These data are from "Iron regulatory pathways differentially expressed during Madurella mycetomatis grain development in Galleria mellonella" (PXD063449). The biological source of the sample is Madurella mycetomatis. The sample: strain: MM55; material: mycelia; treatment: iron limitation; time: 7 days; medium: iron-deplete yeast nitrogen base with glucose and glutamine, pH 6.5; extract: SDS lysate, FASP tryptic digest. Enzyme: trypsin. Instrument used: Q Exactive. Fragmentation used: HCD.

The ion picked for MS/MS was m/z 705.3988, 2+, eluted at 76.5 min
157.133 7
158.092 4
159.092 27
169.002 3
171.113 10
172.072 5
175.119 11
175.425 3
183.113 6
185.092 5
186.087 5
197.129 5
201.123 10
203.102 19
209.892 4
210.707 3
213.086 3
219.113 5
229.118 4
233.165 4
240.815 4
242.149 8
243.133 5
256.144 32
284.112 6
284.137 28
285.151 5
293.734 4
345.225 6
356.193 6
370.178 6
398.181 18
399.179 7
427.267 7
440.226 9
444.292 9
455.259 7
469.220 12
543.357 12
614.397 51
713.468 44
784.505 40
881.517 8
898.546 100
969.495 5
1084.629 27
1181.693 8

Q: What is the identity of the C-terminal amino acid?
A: Residue: arginine (R).

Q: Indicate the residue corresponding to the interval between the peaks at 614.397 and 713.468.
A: Observed difference: 99.071. Matching residue: valine (V). Residue mass: 99.068.

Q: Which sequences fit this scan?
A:
1) IDPWNAVAVVGLR | almost certain, 99%

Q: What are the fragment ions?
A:
- y1-NH3, 158.092
- Imm-W, 159.092
- int AV, 171.113
- y1, 175.119
- int DP-CO, 185.092
- int NA, 186.087
- a2, 201.123
- int DP, 213.086
- b2, 229.118
- int AVA, 242.149
- int PW-CO, 256.144
- int PW, 284.137
- y3, 345.225
- int NAVA, 356.193
- int PWN, 398.181
- y4-NH3, 427.267
- y4, 444.292
- int PWNA, 469.220
- y5, 543.357
- y6, 614.397
- y7, 713.468
- y8, 784.505
- y9-NH3, 881.517
- y9, 898.546
- y10, 1084.629
- y11, 1181.693